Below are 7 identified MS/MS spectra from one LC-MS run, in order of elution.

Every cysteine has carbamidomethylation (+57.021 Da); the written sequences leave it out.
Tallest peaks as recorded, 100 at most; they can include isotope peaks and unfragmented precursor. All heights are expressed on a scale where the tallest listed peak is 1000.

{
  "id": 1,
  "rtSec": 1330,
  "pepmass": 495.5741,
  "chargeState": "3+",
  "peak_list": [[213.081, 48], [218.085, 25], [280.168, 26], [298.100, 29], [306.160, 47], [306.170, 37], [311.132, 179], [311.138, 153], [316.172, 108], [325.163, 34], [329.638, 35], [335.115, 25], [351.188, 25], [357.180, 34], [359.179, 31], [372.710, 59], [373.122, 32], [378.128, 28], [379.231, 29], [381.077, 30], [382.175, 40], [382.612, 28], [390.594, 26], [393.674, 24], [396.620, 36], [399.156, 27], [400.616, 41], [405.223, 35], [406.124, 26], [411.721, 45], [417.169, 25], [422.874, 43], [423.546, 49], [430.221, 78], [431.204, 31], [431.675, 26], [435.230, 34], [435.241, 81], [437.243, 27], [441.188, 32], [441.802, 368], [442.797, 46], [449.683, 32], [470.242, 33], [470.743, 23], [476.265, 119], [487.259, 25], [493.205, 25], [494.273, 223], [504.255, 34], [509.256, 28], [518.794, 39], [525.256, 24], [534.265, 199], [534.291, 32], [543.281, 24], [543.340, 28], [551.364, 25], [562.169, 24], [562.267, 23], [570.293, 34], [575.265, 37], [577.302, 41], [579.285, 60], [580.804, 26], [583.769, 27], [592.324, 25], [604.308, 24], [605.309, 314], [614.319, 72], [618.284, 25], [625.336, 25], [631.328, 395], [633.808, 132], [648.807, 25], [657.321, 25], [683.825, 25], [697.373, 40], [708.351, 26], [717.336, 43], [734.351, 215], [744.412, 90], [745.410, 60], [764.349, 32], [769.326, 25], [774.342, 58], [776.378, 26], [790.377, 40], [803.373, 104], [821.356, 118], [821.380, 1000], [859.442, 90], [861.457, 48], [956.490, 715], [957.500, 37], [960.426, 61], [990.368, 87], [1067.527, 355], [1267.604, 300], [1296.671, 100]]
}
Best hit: EAQAEPDLHGVYR [0.99]
Molecular formula: C64H97N19O22 | Calculated mass: 1483.7056 Da | Share of listed intensity explained: 36% | Cleavages seen: 6 of 12 | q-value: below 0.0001 | Residues whose order the peaks leave open: E1-A4, H9-G10, V11-R13
Peaks accounted for: y3 = 437.24, y5 = 631.33, y5^2 = 316.17, y6 = 744.41, y6^2 = 372.71, y7 = 859.44, y7^2 = 430.22, y8 = 956.49, y9^2 = 543.28, y8-NH3^2 = 470.24, y9-H2O = 1067.53, y9-H2O^2 = 534.27, y11-NH3 = 1267.60, y11-H2O^2 = 633.81, b3-H2O = 311.14, b4-H2O = 382.18, y8-NH3^2 isotope = 470.74, y6 isotope = 745.41, y8 isotope = 957.50
Probable second peptide in the scan: GISEEAVMR, charge 2, m/z 496.25; its peaks: y2 = 306.16, y4 = 476.27, y5 = 605.31, y6 = 734.35, y7 = 821.38

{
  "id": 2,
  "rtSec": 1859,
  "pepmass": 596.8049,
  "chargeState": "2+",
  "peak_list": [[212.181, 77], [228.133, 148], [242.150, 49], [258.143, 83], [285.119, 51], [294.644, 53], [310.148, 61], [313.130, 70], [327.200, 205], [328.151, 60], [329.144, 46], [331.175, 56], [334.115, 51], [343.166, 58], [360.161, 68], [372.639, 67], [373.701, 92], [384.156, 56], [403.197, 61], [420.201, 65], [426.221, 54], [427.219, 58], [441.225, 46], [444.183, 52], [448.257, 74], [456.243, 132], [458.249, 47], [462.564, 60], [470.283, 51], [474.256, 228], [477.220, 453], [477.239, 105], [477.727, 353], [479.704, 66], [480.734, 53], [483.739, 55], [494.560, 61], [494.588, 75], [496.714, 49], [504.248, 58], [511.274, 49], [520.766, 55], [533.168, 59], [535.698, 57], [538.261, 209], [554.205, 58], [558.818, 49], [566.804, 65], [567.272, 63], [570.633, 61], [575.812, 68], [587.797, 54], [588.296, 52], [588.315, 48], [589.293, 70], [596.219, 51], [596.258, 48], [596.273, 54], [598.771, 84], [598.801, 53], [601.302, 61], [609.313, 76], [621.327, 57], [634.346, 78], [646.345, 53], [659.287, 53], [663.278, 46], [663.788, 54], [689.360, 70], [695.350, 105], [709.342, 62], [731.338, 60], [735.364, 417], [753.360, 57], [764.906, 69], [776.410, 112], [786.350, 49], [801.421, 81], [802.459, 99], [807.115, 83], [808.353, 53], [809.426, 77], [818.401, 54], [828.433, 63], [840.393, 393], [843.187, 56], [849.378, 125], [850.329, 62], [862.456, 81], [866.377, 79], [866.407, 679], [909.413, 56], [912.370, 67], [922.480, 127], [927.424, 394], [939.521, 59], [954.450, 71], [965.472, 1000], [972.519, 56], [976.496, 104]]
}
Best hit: VQVMFNPTEK [0.90]
Molecular formula: C53H85N13O16S | Calculated mass: 1191.5958 Da | Share of listed intensity explained: 33% | Cleavages seen: 4 of 9 | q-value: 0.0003 | Residues whose order the peaks leave open: V1-Q2, F5-N6, P7-K10
Peaks accounted for: y4 = 474.26, y6 = 735.36, y7 = 866.41, y8 = 965.47, b2 = 228.13, b3 = 327.20, b4 = 458.25, y2-H2O = 258.14, y4-H2O = 456.24, y7-NH3 = 849.38, y9-H2O^2 = 538.26, precursor-H2O^2 = 587.80, PTE internal = 328.15, precursor-H2O^2 isotope = 588.30

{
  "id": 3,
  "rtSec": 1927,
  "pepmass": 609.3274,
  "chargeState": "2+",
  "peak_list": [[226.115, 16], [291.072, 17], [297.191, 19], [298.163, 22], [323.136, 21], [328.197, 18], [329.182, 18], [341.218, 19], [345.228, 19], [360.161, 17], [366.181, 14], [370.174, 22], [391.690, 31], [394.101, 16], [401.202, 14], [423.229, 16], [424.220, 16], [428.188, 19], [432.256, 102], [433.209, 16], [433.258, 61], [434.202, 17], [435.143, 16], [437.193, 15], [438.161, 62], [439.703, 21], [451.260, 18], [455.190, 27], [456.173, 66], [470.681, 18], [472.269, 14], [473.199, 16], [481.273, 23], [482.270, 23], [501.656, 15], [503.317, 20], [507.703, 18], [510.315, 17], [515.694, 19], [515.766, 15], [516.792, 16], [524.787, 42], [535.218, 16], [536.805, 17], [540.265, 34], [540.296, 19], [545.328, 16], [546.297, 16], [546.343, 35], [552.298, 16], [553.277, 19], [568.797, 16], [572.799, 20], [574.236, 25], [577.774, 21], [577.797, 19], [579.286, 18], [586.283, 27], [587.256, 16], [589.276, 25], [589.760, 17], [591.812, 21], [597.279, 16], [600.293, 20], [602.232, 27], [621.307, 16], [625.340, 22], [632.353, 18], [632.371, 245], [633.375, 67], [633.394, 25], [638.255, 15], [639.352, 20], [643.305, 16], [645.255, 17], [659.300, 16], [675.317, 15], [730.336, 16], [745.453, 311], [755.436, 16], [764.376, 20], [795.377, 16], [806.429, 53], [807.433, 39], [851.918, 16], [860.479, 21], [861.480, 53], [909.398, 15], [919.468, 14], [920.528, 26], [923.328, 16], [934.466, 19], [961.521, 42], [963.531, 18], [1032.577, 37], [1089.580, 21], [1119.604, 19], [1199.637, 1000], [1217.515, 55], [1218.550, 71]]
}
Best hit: QGATDLSLSGIR [0.99]
Molecular formula: C50H88N16O19 | Calculated mass: 1216.6412 Da | Share of listed intensity explained: 29% | Cleavages seen: 8 of 11 | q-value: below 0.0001 | Residues whose order the peaks leave open: S7-L8, G10-R12
Peaks accounted for: y3 = 345.23, y4 = 432.26, y6 = 632.37, y7 = 745.45, y8 = 860.48, y9 = 961.52, y9^2 = 481.27, y10 = 1032.58, y10^2 = 516.79, y11 = 1089.58, b5 = 473.20, b6 = 586.28, y3-NH3 = 328.20, y9-H2O^2 = 472.27, b5-H2O = 455.19, b5-NH3 = 456.17, ATDL internal = 401.20, y4 isotope = 433.26, y6 isotope = 633.38

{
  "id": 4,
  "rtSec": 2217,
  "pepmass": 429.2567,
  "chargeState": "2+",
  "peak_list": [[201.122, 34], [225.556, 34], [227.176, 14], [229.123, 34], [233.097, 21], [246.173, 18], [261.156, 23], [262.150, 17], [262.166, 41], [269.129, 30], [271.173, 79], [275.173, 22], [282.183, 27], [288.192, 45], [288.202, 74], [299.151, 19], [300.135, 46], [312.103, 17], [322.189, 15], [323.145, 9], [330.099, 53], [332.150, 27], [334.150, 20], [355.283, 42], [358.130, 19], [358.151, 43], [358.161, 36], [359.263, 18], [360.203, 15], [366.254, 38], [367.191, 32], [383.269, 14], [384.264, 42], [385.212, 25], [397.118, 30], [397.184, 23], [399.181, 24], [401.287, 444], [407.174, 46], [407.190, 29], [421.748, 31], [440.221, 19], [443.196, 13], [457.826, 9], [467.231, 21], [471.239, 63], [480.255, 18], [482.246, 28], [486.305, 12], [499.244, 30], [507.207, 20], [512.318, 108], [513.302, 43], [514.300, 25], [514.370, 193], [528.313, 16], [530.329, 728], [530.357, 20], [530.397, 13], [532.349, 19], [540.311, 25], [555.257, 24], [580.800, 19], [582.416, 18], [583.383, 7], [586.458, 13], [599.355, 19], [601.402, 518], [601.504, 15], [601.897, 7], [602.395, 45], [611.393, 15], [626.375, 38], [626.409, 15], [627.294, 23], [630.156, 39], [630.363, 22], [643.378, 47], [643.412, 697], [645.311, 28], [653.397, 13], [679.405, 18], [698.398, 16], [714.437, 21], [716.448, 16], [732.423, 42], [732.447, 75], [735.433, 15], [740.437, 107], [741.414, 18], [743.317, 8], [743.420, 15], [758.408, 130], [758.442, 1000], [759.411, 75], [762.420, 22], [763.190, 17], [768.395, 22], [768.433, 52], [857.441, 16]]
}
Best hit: VDIELLR [0.99]
Molecular formula: C38H68N10O12 | Calculated mass: 856.5018 Da | Share of listed intensity explained: 53% | Cleavages seen: 5 of 6 | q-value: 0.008 | Residues whose order the peaks leave open: L6-R7
Peaks accounted for: y2 = 288.20, y3 = 401.29, y4 = 530.33, y5 = 643.41, y6 = 758.44, y2-NH3 = 271.17, y3-NH3 = 384.26, y4-H2O = 512.32, y4-NH3 = 513.30, y6-H2O = 740.44, y6-NH3 = 741.41, LL internal = 227.18, DIE internal = 358.16

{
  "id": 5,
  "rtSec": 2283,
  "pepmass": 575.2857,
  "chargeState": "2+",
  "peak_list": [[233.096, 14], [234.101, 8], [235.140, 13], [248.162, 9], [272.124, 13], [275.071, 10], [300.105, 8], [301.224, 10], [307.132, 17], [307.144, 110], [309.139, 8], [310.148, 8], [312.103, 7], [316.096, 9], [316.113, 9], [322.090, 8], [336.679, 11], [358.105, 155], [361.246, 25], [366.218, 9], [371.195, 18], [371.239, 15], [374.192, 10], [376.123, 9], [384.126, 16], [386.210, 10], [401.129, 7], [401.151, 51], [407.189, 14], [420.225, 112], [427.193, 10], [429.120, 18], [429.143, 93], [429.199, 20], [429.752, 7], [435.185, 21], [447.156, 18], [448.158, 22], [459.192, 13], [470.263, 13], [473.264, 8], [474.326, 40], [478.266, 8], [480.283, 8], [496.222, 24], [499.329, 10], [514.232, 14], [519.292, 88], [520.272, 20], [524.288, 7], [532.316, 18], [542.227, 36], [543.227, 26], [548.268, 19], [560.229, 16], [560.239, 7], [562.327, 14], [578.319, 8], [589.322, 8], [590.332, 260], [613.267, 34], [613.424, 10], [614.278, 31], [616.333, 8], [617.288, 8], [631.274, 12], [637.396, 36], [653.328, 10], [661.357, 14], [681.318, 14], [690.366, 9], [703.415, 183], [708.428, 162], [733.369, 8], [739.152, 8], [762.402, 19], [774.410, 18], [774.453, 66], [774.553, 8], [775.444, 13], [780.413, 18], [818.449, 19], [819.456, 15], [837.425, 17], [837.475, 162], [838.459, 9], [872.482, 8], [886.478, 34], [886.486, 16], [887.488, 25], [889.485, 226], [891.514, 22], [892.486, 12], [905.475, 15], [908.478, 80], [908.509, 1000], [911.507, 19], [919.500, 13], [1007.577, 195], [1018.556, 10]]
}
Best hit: EMDALAVICK [0.99]
Molecular formula: C48H84N12O16S2 | Calculated mass: 1148.5570 Da | Share of listed intensity explained: 35% | Cleavages seen: 7 of 9 | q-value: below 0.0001 | Residues whose order the peaks leave open: E1-M2, C9-K10
Peaks accounted for: y2 = 307.14, y3 = 420.23, y4 = 519.29, y5 = 590.33, y6 = 703.42, y7 = 774.45, y8 = 889.49, b3 = 376.12, b4 = 447.16, b5 = 560.23, b6 = 631.27, b3-H2O = 358.11, b4-H2O = 429.14, b5-H2O = 542.23, b6-H2O = 613.27, a2 = 233.10, b5-H2O isotope = 543.23

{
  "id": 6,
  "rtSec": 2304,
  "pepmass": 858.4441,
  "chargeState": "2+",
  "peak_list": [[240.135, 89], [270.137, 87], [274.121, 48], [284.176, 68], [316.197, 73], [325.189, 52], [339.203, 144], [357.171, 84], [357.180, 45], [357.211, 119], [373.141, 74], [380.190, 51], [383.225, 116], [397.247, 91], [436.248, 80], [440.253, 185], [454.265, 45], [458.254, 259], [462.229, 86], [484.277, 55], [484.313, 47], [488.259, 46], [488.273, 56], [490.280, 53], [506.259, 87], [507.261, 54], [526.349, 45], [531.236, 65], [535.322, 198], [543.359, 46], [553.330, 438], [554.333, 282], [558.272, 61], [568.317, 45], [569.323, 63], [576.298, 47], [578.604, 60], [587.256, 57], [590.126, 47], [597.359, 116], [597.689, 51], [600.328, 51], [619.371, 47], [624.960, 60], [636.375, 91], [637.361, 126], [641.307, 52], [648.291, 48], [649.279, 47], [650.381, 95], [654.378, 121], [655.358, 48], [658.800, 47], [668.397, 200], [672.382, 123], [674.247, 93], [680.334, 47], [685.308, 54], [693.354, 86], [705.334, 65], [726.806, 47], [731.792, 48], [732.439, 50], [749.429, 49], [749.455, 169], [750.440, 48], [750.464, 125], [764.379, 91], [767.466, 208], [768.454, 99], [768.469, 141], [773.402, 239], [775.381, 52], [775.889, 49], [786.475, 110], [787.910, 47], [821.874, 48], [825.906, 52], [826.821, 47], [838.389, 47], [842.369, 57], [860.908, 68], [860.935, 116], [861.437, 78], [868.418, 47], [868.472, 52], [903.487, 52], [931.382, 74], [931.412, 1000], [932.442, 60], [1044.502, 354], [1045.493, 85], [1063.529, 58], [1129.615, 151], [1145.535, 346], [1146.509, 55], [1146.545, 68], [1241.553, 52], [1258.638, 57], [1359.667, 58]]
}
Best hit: AVSVTITLPADADGETR [0.99]
Molecular formula: C72H122N20O28 | Calculated mass: 1714.8737 Da | Share of listed intensity explained: 46% | Cleavages seen: 8 of 16 | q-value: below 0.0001 | Residues whose order the peaks leave open: A1-V2, S3-V4, P9-D11, A12-D13, G14-R17
Peaks accounted for: y4 = 462.23, y6 = 648.29, y9 = 931.41, y10 = 1044.50, y11 = 1145.54, y12 = 1258.64, y13 = 1359.67, y13^2 = 680.33, y15^2 = 773.40, b4 = 357.21, b5 = 458.25, b7 = 672.38, y15-H2O^2 = 764.38, b3-H2O = 240.14, b4-H2O = 339.20, b5-H2O = 440.25, b6-H2O = 553.33, b7-H2O = 654.38, b8-H2O = 767.47, TLPA internal = 383.23, b6-H2O isotope = 554.33, b8-H2O isotope = 768.47, y11 isotope = 1146.55

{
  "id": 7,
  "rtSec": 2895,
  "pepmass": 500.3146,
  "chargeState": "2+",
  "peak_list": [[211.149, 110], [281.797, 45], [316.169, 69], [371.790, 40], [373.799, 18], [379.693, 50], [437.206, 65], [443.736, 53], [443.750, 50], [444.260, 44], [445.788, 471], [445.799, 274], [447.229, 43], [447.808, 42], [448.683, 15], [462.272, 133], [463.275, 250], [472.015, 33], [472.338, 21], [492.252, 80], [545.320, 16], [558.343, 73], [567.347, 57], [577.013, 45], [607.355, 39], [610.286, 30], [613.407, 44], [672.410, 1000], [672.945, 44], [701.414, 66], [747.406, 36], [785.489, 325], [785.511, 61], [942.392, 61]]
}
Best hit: TIIPLPFAK [0.90]
Molecular formula: C50H82N10O11 | Calculated mass: 998.6165 Da | Share of listed intensity explained: 40% | Cleavages seen: 3 of 8 | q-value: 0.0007 | Residues whose order the peaks leave open: T1-I2, P4-L5, P6-K9
Peaks accounted for: y4 = 462.27, y6 = 672.41, y7 = 785.49, y4-H2O = 444.26

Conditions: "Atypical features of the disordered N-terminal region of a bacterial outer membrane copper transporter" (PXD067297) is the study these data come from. Source species: Caulobacter vibrioides NA1000. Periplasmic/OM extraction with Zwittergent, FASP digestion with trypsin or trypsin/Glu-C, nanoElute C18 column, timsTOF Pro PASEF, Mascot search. Conditions of this sample: strain: NA1000; medium: PYE. The digesting enzyme was trypsin. The peptides were measured on timsTOF Pro.